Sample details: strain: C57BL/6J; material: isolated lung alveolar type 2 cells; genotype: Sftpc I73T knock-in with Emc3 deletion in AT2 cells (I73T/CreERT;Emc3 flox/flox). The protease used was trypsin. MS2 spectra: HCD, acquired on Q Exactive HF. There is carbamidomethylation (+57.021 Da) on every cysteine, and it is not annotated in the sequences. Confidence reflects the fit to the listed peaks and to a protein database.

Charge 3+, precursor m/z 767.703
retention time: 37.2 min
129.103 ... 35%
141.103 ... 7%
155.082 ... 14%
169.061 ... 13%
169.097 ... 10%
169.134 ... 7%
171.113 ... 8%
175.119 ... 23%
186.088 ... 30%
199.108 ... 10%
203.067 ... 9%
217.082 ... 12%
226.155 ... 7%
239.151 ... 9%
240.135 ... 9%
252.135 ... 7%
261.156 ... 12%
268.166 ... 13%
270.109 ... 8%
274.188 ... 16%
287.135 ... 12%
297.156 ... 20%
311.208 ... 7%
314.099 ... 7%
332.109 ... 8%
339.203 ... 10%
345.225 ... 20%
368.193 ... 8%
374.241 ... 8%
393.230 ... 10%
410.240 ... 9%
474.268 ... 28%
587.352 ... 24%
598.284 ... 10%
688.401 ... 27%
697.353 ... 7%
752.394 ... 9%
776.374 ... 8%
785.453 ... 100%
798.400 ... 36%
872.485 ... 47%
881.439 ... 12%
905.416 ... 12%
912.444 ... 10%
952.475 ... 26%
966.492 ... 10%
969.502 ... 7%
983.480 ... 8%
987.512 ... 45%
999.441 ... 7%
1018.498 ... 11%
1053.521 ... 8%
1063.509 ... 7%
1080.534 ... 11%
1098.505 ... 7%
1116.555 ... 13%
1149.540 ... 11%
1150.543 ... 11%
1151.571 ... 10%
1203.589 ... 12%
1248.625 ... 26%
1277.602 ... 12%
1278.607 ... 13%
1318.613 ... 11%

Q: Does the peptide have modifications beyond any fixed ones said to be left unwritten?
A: The answer is no.

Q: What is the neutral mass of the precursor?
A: Mass (neutral) 2300.087 Da, computed as (m/z − 1.00728) × 3.

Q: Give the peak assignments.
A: 175.119 y1, 274.188 y2, 345.225 y3, 474.268 y4, 587.352 y5, 688.401 y6, 785.453 y7, 393.230 y7(2+), 872.485 y8, 987.512 y9, 1116.555 y10, 1203.589 y11, 1318.613 y12, 697.353 b6, 912.444 b9, 983.480 b10, 1098.505 b11, 969.502 y9-18, 905.416 b18-18(2+), 169.134 a2, 171.113 int. AV, 186.088 int. QG, 199.108 int. PT, 203.067 int. DS, 217.082 int. SE, 226.155 int. PK, 287.135 int. GSAA, 314.099 int. DSE-18, 332.109 int. DSE, 598.284 int. PKDEQ

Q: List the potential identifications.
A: VPKDEQGSAADSEDSPTIEAVR
Probability correct: 0.99
Alternative assignments: n/a
Further peaks fit a co-eluting peptide: PGLAAASPAPPEAQEK (2+), giving 155.082 b2, 268.166 b3, 339.203 b4, 410.240 b5, 798.400 y7, 966.492 y9, 1053.521 y10